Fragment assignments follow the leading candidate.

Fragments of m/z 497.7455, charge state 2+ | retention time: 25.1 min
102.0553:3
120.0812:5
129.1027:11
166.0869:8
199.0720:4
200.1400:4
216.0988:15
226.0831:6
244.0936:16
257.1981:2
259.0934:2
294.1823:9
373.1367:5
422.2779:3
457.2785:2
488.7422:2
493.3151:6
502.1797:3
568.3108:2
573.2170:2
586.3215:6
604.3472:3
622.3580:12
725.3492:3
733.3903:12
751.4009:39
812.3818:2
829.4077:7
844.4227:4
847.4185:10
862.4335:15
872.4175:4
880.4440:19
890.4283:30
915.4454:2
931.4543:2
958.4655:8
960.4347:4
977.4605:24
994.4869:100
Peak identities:
y(1)+ +F	166.0869
y(2)+ +K	294.1823
y(3)+ +K	422.2779
y(4)+ +A	493.3151
y(5)+ +E	622.3580
y(6)+ +E	751.4009
y(7)+ +E	880.4440
b(2)+ +NE	244.0936
b(3)+ +E	373.1367
b(4)+ +E	502.1797
b(5)+ +A	573.2170
b(7)+ +KK	829.4077
y(5)-H2O+	604.3472
y(6)-H2O+	733.3903
y(7)-H2O+	862.4335
b(2)-H2O+	226.0831
b(7)-NH3+	812.3818
a(2)+	216.0988
precursor-H2O++	488.7422
precursor+	994.4869
int AK	200.1400
int KK	257.1981
int EE	259.0934
int EAKK	457.2785
immonium E	102.0553
immonium F	120.0812
Sequences that fit: {"NEEEAKKF": "99%"}
Modified residues: none | Molecular formula: C43H67N11O16 | Calculated monoisotopic mass: 993.4767 Da | Share of listed intensity explained: 73% | Backbone bonds with an ion: 7 of 7 | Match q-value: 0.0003 | Taxon: Homo sapiens

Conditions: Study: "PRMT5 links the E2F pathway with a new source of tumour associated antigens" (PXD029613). The analysed material came from Homo sapiens. Experimental condition: strain: HCT116; material: colon cancer cells. There was no protease digestion in this experiment. Acquired on Orbitrap Fusion Lumos.